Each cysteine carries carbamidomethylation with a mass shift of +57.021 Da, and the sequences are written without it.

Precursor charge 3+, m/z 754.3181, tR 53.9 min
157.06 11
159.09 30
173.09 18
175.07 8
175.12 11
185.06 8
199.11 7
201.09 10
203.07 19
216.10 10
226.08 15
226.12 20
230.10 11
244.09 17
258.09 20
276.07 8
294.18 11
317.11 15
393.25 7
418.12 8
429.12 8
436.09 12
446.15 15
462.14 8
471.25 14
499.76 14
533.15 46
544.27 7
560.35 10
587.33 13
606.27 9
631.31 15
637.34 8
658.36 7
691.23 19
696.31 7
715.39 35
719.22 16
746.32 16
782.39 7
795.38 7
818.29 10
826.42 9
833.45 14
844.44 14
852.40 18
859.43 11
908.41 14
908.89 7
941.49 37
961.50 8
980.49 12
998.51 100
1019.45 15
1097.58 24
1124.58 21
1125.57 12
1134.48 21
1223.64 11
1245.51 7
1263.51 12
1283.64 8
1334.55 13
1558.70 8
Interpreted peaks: 393.25 (y3+ +FVK) | 587.33 (y5+ +GH) | 658.36 (y6+ +A) | 715.39 (y7+ +G) | 844.44 (y8+ +E) | 941.49 (y9+ +P) | 471.25 (y9++) | 998.51 (y10+ +G) | 499.76 (y10++) | 1097.58 (y11+ +V) | 1283.64 (y12+ +W) | 1558.70 (y14+ +CD) | 908.41 (y16++ +PC) | 203.07 (b2+ +SD) | 317.11 (b3+ +N) | 446.15 (b4+ +E) | 826.42 (y8-H2O+) | 980.49 (y10-H2O+) | 185.06 (b2-H2O+) | 429.12 (b4-NH3+) | 175.07 (a2+) | 216.10 (int NE-CO) | 226.08 (int NE-H2O) | 230.10 (int PC-CO) | 244.09 (int NE) | 258.09 (int PC) | 276.07 (int CD) | 418.12 (int PCC) | 462.14 (int CDW) | 533.15 (int PCCD) | 818.29 (int PCCDWV) | 159.09 (W immonium)
Ranking:
#1 SDNEPCCDWVGPEGAGHFVK, 99%
Error: +0.5 ppm | Bond coverage: 13 of 19 | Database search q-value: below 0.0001 | Organism: Dreissena polymorpha | Residues whose order the peaks leave open: S1-D2, P5-C6, C7-D8, G16-H17, F18-K20

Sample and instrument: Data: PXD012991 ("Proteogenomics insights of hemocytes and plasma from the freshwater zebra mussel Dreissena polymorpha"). The biological source of the sample is Dreissena polymorpha. The sample was digested using trypsin. MS/MS acquired on Q Exactive.